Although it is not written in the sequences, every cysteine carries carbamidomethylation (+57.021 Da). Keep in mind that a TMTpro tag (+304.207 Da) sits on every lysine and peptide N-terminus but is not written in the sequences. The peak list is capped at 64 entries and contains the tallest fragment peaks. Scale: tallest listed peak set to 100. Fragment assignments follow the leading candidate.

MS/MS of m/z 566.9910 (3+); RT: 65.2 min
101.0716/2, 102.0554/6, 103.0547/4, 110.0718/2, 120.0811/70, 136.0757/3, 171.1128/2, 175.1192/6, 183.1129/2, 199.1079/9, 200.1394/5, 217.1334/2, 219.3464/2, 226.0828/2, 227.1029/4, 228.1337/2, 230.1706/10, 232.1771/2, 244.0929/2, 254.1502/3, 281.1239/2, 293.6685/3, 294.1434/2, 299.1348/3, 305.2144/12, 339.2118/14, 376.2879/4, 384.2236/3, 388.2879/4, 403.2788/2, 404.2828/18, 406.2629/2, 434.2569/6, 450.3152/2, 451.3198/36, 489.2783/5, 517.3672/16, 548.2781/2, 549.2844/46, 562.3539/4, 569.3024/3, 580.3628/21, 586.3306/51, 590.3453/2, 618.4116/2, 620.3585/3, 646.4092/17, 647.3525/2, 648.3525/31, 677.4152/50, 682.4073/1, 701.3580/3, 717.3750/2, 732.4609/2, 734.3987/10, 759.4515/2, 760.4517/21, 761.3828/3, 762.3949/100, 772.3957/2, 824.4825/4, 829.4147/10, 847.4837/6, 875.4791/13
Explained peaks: 762.3949 [b4], 120.0811 [imm(F)], 677.4152 [y3], 549.2844 [b2], 451.3198 [y1], 648.3525 [b3], 580.3628 [y2], 339.2118 [y3++], 875.4791 [b5], 305.2144 [intact tag], 734.3987 [a4], 199.1079 [int. PE-CO], 434.2569 [b1], 847.4837 [a5], 102.0554 [imm(E)], 200.1394 [int. NI-CO], 227.1029 [int. PE], 824.4825 [y4], 562.3539 [y2-H2O], 620.3585 [a3], 406.2629 [a1], 228.1337 [int. NI]
Peptide: EDVNIFPEK
Estimated probability: 99%
Mods: only the fixed ones
Formula: C65[13C]14H125N13[15N]4O23
Precursor error: +1.6 ppm
Intensity explained: 66%
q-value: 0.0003
Probable second peptide in the scan: VLENLGADPSNIR/3 at m/z 567.99, with 175.1192 [y1], 489.2783 [y4], 517.3672 [b2], 586.3306 [y5], 646.4092 [b3], 701.3580 [y6], 760.4517 [b4], 772.3957 [y7], 829.4147 [y8]

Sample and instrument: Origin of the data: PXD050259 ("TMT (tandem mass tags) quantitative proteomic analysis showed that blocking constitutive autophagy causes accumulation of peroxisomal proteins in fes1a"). Species of origin: Arabidopsis thaliana. Experimental condition: material: seedlings; medium: MS solid medium. Enzymatic digestion was performed using trypsin. Which instrument and fragmentation? Q Exactive HF and HCD.